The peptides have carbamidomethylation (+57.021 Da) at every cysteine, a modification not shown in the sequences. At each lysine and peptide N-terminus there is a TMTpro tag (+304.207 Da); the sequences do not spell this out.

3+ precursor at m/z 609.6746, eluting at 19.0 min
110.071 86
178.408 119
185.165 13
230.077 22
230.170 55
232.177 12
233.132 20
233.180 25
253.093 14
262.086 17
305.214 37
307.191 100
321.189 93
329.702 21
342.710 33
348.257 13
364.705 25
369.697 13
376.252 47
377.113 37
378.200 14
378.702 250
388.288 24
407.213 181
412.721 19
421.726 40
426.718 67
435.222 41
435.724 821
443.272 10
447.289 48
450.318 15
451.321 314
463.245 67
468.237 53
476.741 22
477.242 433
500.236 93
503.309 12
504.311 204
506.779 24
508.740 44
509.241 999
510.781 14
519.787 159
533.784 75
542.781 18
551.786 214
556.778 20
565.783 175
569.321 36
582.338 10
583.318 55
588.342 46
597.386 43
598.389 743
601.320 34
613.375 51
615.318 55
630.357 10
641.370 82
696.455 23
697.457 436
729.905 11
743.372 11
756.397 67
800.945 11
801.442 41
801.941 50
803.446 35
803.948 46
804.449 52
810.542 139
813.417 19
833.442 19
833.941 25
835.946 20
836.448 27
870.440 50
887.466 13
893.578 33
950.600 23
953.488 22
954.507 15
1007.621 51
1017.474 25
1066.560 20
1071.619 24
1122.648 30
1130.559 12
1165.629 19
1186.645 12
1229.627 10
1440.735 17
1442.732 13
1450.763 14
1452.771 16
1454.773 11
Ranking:
1. AAGHDGGM(ox)IVFK (very high, 99%)
Monoisotopic mass: 1826.0006 Da; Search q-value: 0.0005; From protein: Coatomer subunit alpha (COPA, P53621); Organism: Homo sapiens; Observed mass: 1826.002 Da; Residues whose order the peaks leave open: none
What each peak is: {"b_8 2+": 509.241, "b_7 2+": 435.724, "y_2": 598.389, "y_3": 697.457, "y_1": 451.321, "b_5 2+": 378.702, "b_3": 504.311, "b_6 2+": 407.213, "b_9 2+": 565.783, "y_4": 810.542, "b_4 2+": 321.189, "b_8-H2O 2+": 500.236, "imm. H": 110.071, "b_4": 641.370, "b_5": 756.397, "b_7-H2O 2+": 426.718, "b_10 2+": 615.318, "y_7-CH4SO": 1007.621, "a_4": 613.375, "b_7": 870.440, "b_2": 447.289, "b_1": 376.252, "prec-CH4SO 3+": 588.342, "int(DGGM(ox))": 377.113, "cleaved tag": 305.214, "y_5-CH4SO": 893.578, "y_8-CH4SO": 1122.648, "b_8": 1017.474, "y_7": 1071.619, "y_6-CH4SO": 950.600, "int(DGG)": 230.077, "b_9-H2O 2+": 556.778, "b_9-CH4SO": 1066.560, "b_10-CH4SO": 1165.629, "b_6": 813.417, "int(GGM(ox))": 262.086, "int(HD)": 253.093, "a_1": 348.257, "b_5-H2O 2+": 369.697, "b_9": 1130.559, "y_8": 1186.645, "b_10": 1229.627}

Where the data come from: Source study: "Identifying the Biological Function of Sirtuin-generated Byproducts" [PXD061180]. The analysed material came from Homo sapiens. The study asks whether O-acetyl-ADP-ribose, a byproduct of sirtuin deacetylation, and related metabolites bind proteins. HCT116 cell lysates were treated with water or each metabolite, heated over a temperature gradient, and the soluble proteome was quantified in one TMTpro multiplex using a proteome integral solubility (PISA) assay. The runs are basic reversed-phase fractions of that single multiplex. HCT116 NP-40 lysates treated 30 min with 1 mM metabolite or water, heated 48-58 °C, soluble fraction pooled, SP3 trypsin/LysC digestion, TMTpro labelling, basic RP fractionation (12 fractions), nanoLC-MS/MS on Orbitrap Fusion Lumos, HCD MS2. Sample details: strain: HCT116; material: cell lysate; extract: soluble fraction after 48-58 °C heat gradient; multiplexed treatments: water control, O-acetyl-ADP-ribose, ADP-ribose, nicotinamide, NAD, AMP (1 mM each). The enzyme used for digestion was trypsin. Fragmentation was carried out by HCD, with Orbitrap Fusion Lumos as the instrument.